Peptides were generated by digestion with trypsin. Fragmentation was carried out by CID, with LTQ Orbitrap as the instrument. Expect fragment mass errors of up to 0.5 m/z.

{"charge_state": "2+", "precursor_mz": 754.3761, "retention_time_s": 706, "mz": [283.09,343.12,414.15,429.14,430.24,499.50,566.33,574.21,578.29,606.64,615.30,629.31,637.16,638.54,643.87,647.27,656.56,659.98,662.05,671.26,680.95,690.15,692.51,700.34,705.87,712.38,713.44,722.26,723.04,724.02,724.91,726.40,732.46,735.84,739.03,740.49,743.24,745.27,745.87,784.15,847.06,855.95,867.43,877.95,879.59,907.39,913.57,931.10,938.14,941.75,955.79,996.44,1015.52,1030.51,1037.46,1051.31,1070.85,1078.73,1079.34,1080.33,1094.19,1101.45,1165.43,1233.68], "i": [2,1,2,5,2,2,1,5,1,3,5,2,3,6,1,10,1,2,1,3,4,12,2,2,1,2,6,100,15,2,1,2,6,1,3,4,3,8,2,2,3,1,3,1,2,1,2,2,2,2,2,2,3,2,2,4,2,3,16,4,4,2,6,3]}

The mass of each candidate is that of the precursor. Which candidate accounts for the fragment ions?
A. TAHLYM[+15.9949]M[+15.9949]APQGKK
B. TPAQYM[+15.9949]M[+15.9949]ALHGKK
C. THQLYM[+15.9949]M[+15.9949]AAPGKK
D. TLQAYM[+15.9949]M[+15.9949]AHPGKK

D, namely TLQAYM[+15.9949]M[+15.9949]AHPGKK.

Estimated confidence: almost certain, 99%
Identified fragments: b9 at 1079.34, y11^2 at 647.27, p-H2O^2 at 745.27, y10 at 1165.43, y4 at 429.14, b9 M+1 at 1080.33, y4 M+1 at 430.24